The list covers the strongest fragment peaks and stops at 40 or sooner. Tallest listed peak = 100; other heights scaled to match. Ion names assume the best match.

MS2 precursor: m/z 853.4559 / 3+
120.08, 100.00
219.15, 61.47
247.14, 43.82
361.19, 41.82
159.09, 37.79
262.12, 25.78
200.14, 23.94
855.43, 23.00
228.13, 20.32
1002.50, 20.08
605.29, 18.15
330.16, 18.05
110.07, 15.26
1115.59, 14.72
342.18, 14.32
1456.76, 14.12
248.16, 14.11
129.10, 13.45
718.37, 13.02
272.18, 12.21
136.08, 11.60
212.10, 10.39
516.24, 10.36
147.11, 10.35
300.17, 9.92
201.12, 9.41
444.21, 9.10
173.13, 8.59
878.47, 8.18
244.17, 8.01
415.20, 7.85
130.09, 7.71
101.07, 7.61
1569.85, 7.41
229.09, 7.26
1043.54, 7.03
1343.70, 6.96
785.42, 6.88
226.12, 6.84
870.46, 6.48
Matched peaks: 147.11 y1, 248.16 y2, 605.29 y5, 718.37 y6, 855.43 y7, 1002.50 y8, 1115.59 y9, 1456.76 y12, 1569.85 y13, 785.42 y13²⁺, 878.47 y14²⁺, 247.14 b2, 361.19 b3, 129.10 y1-H2O, 130.09 y1-NH3, 219.15 a2, 200.14 int NL-CO, 228.13 int NL, 229.09 int NN, 262.12 int FN, 272.18 int LW-CO, 300.17 int LW, 330.16 int LTD, 342.18 int INN, 415.20 int DLW, 444.21 int NLTD, 516.24 int TDLW, 110.07 Imm-H, 120.08 Imm-F, 159.09 Imm-W
Best candidate: VFNLTDLWINNLLFHINNETK, highly likely, 90%
Molecular formula: C119H180N30O33; Precursor mass error: +5.1 ppm; Share of listed intensity explained: 88%; Backbone bonds with an ion: 12 of 20; Precursor neutral mass: 2557.346 Da; Order taken from the database: V1-F2, L4-L7, N10-L12, N17-E19

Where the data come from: The specimen is from Drosophila melanogaster. Enzymatic digestion was performed using trypsin. The measurements used Q Exactive as the mass spectrometer and HCD for fragmentation.